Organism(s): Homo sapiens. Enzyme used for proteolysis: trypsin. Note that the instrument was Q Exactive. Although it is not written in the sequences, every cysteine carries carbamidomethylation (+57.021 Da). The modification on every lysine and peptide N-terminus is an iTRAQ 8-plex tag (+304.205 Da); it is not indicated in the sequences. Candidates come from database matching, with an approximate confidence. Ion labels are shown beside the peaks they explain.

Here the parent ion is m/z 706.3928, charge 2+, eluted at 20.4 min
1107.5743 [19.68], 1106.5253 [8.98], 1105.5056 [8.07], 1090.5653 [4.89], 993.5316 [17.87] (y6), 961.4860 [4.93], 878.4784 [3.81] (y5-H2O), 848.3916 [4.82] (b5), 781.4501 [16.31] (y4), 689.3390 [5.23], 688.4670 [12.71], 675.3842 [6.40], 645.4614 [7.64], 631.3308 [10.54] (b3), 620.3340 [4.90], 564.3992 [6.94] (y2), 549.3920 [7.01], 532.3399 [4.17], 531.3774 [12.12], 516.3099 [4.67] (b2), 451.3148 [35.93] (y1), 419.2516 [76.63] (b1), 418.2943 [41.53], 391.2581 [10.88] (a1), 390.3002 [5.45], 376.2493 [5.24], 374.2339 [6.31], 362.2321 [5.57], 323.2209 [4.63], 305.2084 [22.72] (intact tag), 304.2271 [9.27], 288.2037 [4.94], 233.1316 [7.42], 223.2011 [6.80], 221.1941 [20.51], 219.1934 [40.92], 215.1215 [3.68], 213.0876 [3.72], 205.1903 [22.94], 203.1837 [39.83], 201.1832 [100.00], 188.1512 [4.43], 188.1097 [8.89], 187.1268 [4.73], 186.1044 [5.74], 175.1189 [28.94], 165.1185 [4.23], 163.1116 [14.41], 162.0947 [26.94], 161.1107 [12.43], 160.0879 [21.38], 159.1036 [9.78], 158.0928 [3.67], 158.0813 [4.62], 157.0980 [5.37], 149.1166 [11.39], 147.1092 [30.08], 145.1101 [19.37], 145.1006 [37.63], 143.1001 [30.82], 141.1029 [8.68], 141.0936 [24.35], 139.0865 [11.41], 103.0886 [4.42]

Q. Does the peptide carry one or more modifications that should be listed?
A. Nope.

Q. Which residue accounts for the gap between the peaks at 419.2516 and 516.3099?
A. The match is proline (P): gap 97.0583, residue mass 97.0528.

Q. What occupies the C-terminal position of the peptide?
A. That is lysine (K).

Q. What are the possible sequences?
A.
1. NPDGCLK (good)

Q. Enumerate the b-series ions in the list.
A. b1, b2, b3 and b5.

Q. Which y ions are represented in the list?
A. y1, y2, y4 and y6.

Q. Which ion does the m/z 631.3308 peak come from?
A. Peak m/z 631.3308 -> b3: the first 3 residues (NPD), charge 1+.